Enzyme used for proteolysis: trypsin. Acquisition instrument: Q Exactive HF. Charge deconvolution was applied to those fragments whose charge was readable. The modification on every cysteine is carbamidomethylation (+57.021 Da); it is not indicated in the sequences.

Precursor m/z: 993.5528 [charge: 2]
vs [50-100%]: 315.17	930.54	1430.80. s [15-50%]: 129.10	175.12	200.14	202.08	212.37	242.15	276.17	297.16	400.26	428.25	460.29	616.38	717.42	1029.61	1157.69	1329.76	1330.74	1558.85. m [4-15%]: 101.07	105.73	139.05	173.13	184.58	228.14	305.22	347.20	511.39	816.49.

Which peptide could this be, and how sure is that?
ISNLQTGDKVNVTGVLATR [high]

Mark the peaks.
* 175.12 = y1
* 276.17 = y2
* 347.20 = y3
* 460.29 = y4
* 616.38 = y6
* 717.42 = y7
* 816.49 = y8
* 930.54 = y9
* 1029.61 = y10
* 1157.69 = y11
* 1329.76 = y13
* 1430.80 = y14
* 1558.85 = y15
* 315.17 = b3
* 428.25 = b4
* 297.16 = b3-18
* 173.13 = a2
* 400.26 = a4
* 200.14 = int(NL-28)
* 202.08 = int(SN)
* 228.14 = int(NL)
* 242.15 = int(LQ)
* 101.07 = imm Q